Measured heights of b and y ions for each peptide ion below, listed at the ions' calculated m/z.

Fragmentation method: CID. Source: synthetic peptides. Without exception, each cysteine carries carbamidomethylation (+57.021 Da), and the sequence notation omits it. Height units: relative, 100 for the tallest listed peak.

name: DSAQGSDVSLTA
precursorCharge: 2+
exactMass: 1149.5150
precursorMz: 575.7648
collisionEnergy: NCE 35
mz: [191.103, 203.066, 274.103, 304.187, 391.219, 402.162, 459.183, 490.287, 546.215, 605.314, 661.242, 692.346, 749.368, 760.311, 847.343, 877.426, 948.463, 960.427, 1035.495, 1061.475]
intensity: [8, 10, 3, 3, 13, 8, 15, 8, 44, 25, 6, 10, 20, 30, 7, 5, 100, 21, 1, 3]
label: ["y2", "b2", "b3", "y3", "y4", "b4", "b5", "y5", "b6", "y6", "b7", "y7", "y8", "b8", "b9", "y9", "y10", "b10", "y11", "b11"]

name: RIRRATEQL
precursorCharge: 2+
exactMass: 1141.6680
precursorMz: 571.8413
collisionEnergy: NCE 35
mz: [260.160, 270.192, 291.701, 327.220, 359.198, 377.743, 389.203, 426.294, 437.249, 442.265, 490.251, 493.791, 561.288, 582.395, 717.389, 873.490, 883.522, 986.574, 1011.581]
intensity: [4, 3, 7, 6, 1, 6, 2, 22, 8, 100, 3, 33, 5, 3, 30, 5, 2, 19, 1]
label: ["y2", "b2", "b4 2+", "b5 2+", "y6 2+", "b6 2+", "y3", "b3", "y7 2+", "b7 2+", "y4", "y8 2+", "y5", "b4", "y6", "y7", "b7", "y8", "b8"]

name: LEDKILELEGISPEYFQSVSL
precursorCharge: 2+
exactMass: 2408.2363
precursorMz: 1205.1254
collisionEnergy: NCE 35
mz: [358.161, 405.234, 486.256, 533.293, 599.340, 627.353, 670.869, 680.361, 712.424, 719.395, 783.917, 841.467, 843.425, 865.448, 954.551, 972.467, 1026.549, 1046.528, 1069.520, 1083.593, 1139.578, 1140.615, 1156.552, 1253.699, 1269.636, 1326.658, 1340.731, 1437.784, 1455.700, 1566.826, 1568.784, 1697.827, 1729.889, 1810.911, 1876.958, 1923.995]
intensity: [1, 1, 1, 1, 3, 1, 1, 2, 6, 1, 1, 9, 2, 1, 12, 1, 3, 1, 20, 22, 3, 12, 79, 100, 3, 14, 22, 1, 7, 3, 6, 3, 3, 1, 2, 1]
label: ["b3", "y4", "b4", "y5", "b5", "b11 2+", "b12 2+", "y6", "b6", "b13 2+", "b14 2+", "b7", "y7", "b15 2+", "b8", "y8", "y18 2+", "b18 2+", "y9", "b9", "b20 2+", "b10", "y10", "b11", "y11", "y12", "b12", "b13", "y13", "b14", "y14", "y15", "b15", "y16", "b16", "y17"]

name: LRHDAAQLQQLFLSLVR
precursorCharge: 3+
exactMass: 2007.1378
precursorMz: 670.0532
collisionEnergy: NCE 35
mz: [194.139, 204.129, 237.655, 261.643, 270.192, 274.187, 294.197, 297.161, 332.680, 387.271, 396.709, 407.251, 424.274, 453.251, 474.303, 488.303, 517.281, 522.278, 552.332, 581.310, 587.388, 593.315, 608.874, 637.852, 664.353, 672.904, 708.422, 711.386, 734.456, 767.928, 792.411, 801.454, 811.444, 847.540, 867.986, 869.984, 905.495, 917.520, 975.599, 1033.554, 1103.657, 1161.612, 1216.741, 1274.696, 1344.800, 1415.837, 1421.765]
intensity: [1, 1, 1, 2, 3, 7, 1, 3, 3, 12, 30, 2, 5, 27, 45, 5, 36, 9, 6, 100, 45, 10, 9, 97, 8, 1, 5, 38, 93, 72, 18, 5, 33, 43, 10, 8, 21, 27, 38, 10, 14, 2, 3, 1, 1, 1, 1]
label: ["y3 2+", "b3 2+", "y4 2+", "b4 2+", "b2", "y2", "y5 2+", "b5 2+", "b6 2+", "y3", "b7 2+", "b3", "y7 2+", "b8 2+", "y4", "y8 2+", "b9 2+", "b4", "y9 2+", "b10 2+", "y5", "b5", "y10 2+", "b11 2+", "b6", "y11 2+", "y12 2+", "b12 2+", "y6", "b13 2+", "b7", "y14 2+", "b14 2+", "y7", "b15 2+", "y15 2+", "b8", "b16 2+", "y8", "b9", "y9", "b10", "y10", "b11", "y11", "y12", "b12"]

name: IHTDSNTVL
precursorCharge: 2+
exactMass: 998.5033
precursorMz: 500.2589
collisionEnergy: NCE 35
mz: [231.170, 234.116, 251.150, 332.218, 334.654, 352.198, 385.177, 434.712, 443.717, 446.261, 533.293, 554.257, 648.320, 668.300, 749.368, 769.348, 868.416, 886.427]
intensity: [4, 1, 1, 1, 1, 1, 8, 100, 2, 1, 1, 1, 1, 2, 1, 26, 22, 1]
label: ["y2", "b4 2+", "b2", "y3", "b6 2+", "b3", "b7 2+", "b8 2+", "y8 2+", "y4", "y5", "b5", "y6", "b6", "y7", "b7", "b8", "y8"]

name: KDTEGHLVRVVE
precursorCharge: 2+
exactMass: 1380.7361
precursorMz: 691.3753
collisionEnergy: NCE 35
mz: [244.129, 247.129, 345.177, 346.197, 391.196, 426.259, 440.730, 454.769, 474.219, 502.298, 518.780, 519.291, 531.241, 568.315, 569.814, 601.367, 617.849, 627.328, 668.300, 714.451, 781.384, 851.510, 880.452, 908.531, 1036.553, 1037.574, 1135.622, 1138.621, 1234.690, 1253.648]
intensity: [6, 2, 1, 1, 1, 4, 1, 8, 6, 30, 25, 25, 4, 46, 24, 30, 100, 38, 15, 30, 16, 21, 18, 46, 4, 11, 2, 25, 1, 12]
label: ["b2", "y2", "b3", "y3", "b7 2+", "y7 2+", "b8 2+", "y8 2+", "b4", "y4", "b9 2+", "y9 2+", "b5", "b10 2+", "y10 2+", "y5", "b11 2+", "y11 2+", "b6", "y6", "b7", "y7", "b8", "y8", "b9", "y9", "b10", "y10", "b11", "y11"]